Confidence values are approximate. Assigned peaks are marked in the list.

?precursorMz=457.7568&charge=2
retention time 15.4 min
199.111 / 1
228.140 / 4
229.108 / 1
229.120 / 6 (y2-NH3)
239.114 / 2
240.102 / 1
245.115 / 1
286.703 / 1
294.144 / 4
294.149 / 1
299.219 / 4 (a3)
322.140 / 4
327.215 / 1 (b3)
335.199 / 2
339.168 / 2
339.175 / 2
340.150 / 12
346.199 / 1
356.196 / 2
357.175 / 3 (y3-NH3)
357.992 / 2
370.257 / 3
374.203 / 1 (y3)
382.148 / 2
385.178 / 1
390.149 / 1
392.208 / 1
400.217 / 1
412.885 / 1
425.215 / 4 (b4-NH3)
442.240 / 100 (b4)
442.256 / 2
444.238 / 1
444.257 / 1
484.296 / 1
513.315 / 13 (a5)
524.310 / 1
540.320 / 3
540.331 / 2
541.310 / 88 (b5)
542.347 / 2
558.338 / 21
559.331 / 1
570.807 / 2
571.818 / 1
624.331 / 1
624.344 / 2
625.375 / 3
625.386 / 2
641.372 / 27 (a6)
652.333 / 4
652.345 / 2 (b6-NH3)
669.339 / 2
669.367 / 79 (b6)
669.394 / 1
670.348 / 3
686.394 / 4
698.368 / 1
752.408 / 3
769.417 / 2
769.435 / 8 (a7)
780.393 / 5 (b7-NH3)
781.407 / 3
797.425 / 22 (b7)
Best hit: RGIDVQQV - 98%
Formula: C38H67N13O13 | Matched intensity: 74% | Bonds covered: 5 of 7 | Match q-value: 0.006 | Observed mass: 913.499 Da | Order not shown by the fragments: R1-I3

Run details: The sample was sourced from Mus musculus. Digestion enzyme: none used. Instrument for these spectra: timsTOF HT.